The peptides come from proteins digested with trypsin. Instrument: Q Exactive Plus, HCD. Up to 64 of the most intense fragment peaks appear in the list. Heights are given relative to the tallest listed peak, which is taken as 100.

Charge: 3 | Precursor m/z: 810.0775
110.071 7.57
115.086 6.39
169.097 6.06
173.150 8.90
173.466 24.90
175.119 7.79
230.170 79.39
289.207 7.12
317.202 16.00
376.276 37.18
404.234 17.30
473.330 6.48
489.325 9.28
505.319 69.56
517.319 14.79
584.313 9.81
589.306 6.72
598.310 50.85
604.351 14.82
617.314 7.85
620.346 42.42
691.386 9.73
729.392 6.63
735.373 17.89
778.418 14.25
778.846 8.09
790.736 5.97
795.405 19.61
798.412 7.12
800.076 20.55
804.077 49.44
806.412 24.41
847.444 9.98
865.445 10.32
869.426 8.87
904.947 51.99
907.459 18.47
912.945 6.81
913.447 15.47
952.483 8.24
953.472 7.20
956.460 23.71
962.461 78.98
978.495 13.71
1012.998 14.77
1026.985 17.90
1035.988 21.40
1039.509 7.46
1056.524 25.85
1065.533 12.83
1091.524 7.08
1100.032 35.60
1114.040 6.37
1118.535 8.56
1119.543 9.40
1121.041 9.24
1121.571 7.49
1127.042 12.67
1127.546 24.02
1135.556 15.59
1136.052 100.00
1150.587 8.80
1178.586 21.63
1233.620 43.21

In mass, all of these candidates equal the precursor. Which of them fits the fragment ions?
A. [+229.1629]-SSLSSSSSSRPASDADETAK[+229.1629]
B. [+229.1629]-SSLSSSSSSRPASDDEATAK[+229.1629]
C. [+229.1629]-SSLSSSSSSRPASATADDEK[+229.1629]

(C)
Tally of matched b and y ions: 21 for A, 21 for B and 28 for C.

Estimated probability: 99%
Peak labels:
169.097  int PA
230.170  intact tag
289.207  a1
317.202  b1
376.276  y1
404.234  b2
489.325  a3
505.319  y2
517.319  b3
589.306  b10-H2O 2+
598.310  b10 2+
604.351  b4
617.314  y10 2+
620.346  y3
691.386  b5
735.373  y4
778.418  b6
804.077  prec-H2O 3+
806.412  y5
865.445  b7
869.426  y15 2+
904.947  b17 2+
907.459  y6
912.945  y16 2+
952.483  b8
956.460  y17 2+
962.461  b18 2+
978.495  y7
1012.998  y18 2+
1026.985  b19 2+
1039.509  b9
1056.524  y19 2+
1065.533  y8
1119.543  y9-NH3
1178.586  b10-NH3
1233.620  y10